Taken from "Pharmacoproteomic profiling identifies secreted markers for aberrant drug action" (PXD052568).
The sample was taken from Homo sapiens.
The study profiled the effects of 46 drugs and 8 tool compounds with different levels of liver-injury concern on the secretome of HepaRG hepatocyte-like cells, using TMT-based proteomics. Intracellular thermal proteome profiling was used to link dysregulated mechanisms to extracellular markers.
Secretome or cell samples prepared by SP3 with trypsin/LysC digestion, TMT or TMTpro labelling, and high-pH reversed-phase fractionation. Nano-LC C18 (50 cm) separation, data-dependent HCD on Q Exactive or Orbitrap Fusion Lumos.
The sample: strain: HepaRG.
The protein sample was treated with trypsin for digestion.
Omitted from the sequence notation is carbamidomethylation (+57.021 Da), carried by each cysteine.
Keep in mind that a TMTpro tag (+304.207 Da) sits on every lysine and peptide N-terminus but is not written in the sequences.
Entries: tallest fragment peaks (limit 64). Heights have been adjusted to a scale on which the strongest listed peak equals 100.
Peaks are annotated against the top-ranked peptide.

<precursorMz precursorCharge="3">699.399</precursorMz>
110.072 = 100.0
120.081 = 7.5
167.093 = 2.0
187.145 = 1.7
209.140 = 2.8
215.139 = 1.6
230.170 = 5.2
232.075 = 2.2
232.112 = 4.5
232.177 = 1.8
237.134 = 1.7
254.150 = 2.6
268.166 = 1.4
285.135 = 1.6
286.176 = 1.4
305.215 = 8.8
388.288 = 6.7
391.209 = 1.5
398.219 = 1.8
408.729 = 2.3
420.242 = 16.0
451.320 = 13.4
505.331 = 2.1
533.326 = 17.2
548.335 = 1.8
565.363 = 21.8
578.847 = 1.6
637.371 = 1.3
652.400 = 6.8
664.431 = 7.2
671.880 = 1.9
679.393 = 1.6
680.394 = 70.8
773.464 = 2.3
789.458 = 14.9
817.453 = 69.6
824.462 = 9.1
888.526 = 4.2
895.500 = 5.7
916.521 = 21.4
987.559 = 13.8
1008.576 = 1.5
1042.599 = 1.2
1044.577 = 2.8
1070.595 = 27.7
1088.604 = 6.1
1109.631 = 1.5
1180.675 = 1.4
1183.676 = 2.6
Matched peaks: 110.07 imm(H) | 120.08 imm(F) | 187.15 internal-TL-CO | 209.14 internal-HV-CO | 215.14 internal-TL | 232.08 internal-AC | 237.13 internal-HV | 268.17 internal-ATL-H2O | 285.14 internal-FH | 286.18 internal-ATL | 305.22 cleaved tag | 398.22 internal-IFH | 420.24 b1 | 451.32 y1 | 505.33 a2 | 533.33 b2 | 548.34 y2-NH3 | 565.36 y2 | 652.40 a3 | 664.43 y3 | 680.39 b3 | 789.46 a4 | 817.45 b4 | 824.46 y4 | 888.53 a5 | 895.50 y5 | 916.52 b5 | 987.56 b6 | 1008.58 y6 | 1070.60 b7-H2O | 1088.60 b7 | 1109.63 y7 | 1180.68 y8 | 1183.68 b8-H2O
Rank 1: DIFHVATLACVNK, probability 99%
Formula: C82[13C]14H156N20[15N]4O25S; Calculated mass: 2095.1745 Da; Explained intensity: 92%; Backbone bonds with an ion: 12 of 12; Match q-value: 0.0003; Protein: Rho-related GTP-binding protein RhoE (RND3, P61587); Residues: 188-200; Protein's organism: Homo sapiens